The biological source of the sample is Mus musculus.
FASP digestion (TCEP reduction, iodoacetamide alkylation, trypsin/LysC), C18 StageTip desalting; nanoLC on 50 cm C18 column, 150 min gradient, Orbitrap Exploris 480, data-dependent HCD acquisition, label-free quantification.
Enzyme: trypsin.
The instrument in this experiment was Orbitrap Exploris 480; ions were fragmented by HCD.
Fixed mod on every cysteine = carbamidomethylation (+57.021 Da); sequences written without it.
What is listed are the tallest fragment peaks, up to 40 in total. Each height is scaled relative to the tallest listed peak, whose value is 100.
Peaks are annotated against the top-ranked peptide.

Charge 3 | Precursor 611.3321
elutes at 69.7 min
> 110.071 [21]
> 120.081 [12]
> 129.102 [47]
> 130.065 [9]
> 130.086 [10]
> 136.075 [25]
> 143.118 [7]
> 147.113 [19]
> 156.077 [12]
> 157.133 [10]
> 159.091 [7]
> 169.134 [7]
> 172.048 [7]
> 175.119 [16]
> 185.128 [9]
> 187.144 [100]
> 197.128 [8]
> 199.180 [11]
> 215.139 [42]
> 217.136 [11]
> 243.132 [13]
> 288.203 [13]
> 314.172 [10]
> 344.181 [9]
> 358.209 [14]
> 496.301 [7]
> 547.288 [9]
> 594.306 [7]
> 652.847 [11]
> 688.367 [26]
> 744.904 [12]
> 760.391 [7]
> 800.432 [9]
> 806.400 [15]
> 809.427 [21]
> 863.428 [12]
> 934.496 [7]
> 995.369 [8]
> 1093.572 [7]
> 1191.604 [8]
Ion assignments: 129.102 y1-H2O; 130.086 y1-NH3; 147.113 y1; 157.133 int(IA-CO); 185.128 int(IA); 187.144 a2; 197.128 b2-H2O; 215.139 b2; 243.132 int(LE); 314.172 int(EIA); 344.181 b3; 652.847 y10++; 688.367 y11++; 744.904 y12++; 806.400 y6; 809.427 y13++; 934.496 y7; 1191.604 y9
Best hit: TLEIALEQKKEECLK
Posterior probability: 0.99
Mods: only the fixed ones | Precursor error: -0.9 ppm | Intensity explained: 61% | Cleavages seen: 8 of 14 | Source protein: ELKS/Rab6-interacting/CAST family member 1 (Erc1, Q99MI1) | Residues: 698-712 | Organism: Mus musculus | Observed mass: 1830.974 Da